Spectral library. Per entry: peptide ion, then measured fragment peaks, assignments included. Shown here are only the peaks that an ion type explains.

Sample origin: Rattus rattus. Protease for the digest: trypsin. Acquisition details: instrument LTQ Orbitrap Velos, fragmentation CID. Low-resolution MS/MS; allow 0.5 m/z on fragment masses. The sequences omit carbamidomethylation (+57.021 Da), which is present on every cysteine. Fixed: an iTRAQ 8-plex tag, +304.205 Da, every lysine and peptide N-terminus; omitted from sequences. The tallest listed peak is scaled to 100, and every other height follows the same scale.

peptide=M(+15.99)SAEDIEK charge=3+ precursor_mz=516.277
(427.88,33) b5^2
(451.38,63) y1
(469.40,5) y5^2
(484.21,36) b6^2
(539.37,6) b2
(562.33,30) y2-18
(563.32,7) y2-18 iso1
(580.41,100) y2
(581.38,13) y2 iso1
(610.36,8) b3
(675.48,7) y3-18
(693.59,5) y3
(739.43,13) b4
(808.66,3) y4
(854.48,61) b5
(855.44,16) b5 iso1
(967.54,11) b6
(968.51,3) b6 iso1
P(correct): 0.99

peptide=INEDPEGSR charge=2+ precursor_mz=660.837
(319.32,9) y3
(418.34,9) b1
(419.39,1) b1 iso1
(527.24,4) y5-18
(532.26,5) b2
(533.30,1) b2 iso1
(545.24,100) y5
(546.24,20) y5 iso1
(759.49,2) b4-17
(776.46,77) b4
(777.41,21) b4 iso1
(903.49,10) y8
(904.49,5) y8 iso1
(1002.58,4) b6
(1003.57,2) b6 iso1
P(correct): 0.95

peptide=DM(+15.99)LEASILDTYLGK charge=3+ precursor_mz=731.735
(451.43,15) y1
(508.39,82) y2
(509.40,13) y2 iso1
(531.88,15) b7-18^2
(540.95,8) b7^2
(548.48,2) y7-18^2
(597.31,10) b8^2
(621.51,64) y3
(622.48,15) y3 iso1
(655.07,3) b9^2
(696.59,37) b10-18^2
(705.56,33) b10^2
(778.20,100) b11-18^2
(784.63,12) y4
(785.62,3) y4 iso1
(787.16,15) b11^2
(809.39,6) b4
(843.72,21) b12^2
(872.18,8) b13^2
(880.55,8) b5
(881.51,3) b5 iso1
(885.66,5) y5
(886.65,2) y5 iso1
(949.56,9) b6-18
(950.52,3) b6-18 iso1
(967.57,5) b6
(982.63,6) y6-18
(1000.53,6) y6
(1001.66,3) y6 iso1
(1062.61,2) b7-18
(1080.61,16) b7
(1081.57,6) b7 iso1
(1095.72,3) y7-18
(1113.67,2) y7
(1193.66,6) b8
(1194.66,3) b8 iso1
P(correct): 0.99

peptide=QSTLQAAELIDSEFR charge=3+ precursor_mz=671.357
(226.24,8) y3^2
(322.37,93) y2
(433.43,39) b1
(451.49,54) y3
(452.45,11) y3 iso1
(503.06,7) b7^2
(520.43,12) b2
(538.29,64) y4
(539.31,18) y4 iso1
(603.46,9) b3-18
(621.44,18) b3
(623.99,7) b9^2
(635.44,19) y5-18
(734.59,10) b4
(748.55,13) y6-18
(766.55,100) y6
(767.56,22) y6 iso1
(862.66,12) b5
(879.65,10) y7
(905.71,9) a6
(1004.65,7) b7
(1133.70,17) b8 or y10-17
P(correct): 0.99